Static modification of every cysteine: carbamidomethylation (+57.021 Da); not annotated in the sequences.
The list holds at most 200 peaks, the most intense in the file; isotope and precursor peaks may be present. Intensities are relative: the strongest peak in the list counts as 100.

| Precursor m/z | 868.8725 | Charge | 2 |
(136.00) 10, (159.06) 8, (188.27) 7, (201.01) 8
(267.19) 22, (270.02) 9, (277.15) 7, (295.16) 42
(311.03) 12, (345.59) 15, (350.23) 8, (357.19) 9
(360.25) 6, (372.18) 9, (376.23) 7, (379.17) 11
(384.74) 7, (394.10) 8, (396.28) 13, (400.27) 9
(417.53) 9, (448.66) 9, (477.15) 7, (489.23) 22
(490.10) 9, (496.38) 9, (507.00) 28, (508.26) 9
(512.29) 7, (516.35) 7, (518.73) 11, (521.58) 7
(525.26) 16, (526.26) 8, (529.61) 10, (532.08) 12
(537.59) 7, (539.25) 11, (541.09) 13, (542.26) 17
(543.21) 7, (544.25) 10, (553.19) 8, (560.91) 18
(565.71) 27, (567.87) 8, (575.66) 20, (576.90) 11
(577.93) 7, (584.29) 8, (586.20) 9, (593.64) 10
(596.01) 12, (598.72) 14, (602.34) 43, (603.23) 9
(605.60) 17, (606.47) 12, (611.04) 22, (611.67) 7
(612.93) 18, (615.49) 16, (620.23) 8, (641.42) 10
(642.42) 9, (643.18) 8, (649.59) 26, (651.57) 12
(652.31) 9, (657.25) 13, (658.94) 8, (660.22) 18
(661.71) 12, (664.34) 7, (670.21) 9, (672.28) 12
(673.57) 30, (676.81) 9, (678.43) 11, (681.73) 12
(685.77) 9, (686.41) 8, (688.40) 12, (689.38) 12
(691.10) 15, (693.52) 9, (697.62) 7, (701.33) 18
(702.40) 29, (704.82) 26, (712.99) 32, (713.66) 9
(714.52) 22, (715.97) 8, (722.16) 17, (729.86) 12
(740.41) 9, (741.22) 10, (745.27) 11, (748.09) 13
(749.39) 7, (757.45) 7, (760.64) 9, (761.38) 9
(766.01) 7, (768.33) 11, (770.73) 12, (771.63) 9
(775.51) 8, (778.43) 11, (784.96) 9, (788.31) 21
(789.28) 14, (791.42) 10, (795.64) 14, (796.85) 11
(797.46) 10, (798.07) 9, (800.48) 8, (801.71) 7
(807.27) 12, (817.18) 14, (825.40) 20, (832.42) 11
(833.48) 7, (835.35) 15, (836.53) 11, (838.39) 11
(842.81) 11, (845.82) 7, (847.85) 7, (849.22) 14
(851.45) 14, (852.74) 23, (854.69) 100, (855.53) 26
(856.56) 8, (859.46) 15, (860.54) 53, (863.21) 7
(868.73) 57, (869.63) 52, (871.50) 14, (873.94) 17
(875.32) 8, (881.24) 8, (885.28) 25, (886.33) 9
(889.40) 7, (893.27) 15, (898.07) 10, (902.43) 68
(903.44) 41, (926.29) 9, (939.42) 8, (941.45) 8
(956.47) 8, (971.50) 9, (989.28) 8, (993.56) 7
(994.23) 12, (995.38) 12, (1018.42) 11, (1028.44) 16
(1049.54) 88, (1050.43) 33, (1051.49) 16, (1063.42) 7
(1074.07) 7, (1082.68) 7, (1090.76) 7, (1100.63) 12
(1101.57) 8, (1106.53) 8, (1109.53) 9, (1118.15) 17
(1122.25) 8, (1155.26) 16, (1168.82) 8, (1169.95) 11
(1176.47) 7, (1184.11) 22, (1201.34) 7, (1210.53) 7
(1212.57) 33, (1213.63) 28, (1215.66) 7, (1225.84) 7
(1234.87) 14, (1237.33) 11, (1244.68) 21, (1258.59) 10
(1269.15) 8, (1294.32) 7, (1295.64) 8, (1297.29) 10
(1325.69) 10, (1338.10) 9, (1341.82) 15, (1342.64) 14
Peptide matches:
  FFTEYFNSVCQGTH (confidence 99%)
Modifications: only the fixed ones
Calculated monoisotopic mass: 1735.7301 Da
Precursor mass error: +0.2 ppm
Intensity explained: 20%
Bond coverage: 9 of 13
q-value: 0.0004
Protein: Centriolar satellite-associated tubulin polyglutamylase complex regulator 1 (CSTPP1, Q9H6J7)
Organism: Homo sapiens
Measured neutral mass: 1735.730 Da
What each peak is: [(602.34, "y5"), (701.33, "y6"), (788.31, "y7"), (902.43, "y8"), (1049.54, "y9"), (1212.57, "y10"), (295.16, "b2"), (396.28, "b3"), (525.26, "b4"), (688.40, "b5"), (835.35, "b6"), (1295.64, "b10"), (584.29, "y5-18"), (712.99, "y12-18^2+"), (277.15, "b2-18"), (267.19, "a2"), (603.23, "y5 13C"), (903.44, "y8 13C"), (1050.43, "y9 13C"), (1213.63, "y10 13C")]

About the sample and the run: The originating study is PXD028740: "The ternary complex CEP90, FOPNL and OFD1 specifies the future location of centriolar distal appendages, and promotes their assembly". The sample material stems from Homo sapiens. The sample: strain: HEK293 Flp-In T-REx; material: centrosome-nucleus complexes; extract: streptavidin pull-down (BioID). Proteolytic enzyme: trypsin. Acquisition: CID on Orbitrap Fusion. Fragment masses are of low resolution, good to about 0.5 m/z.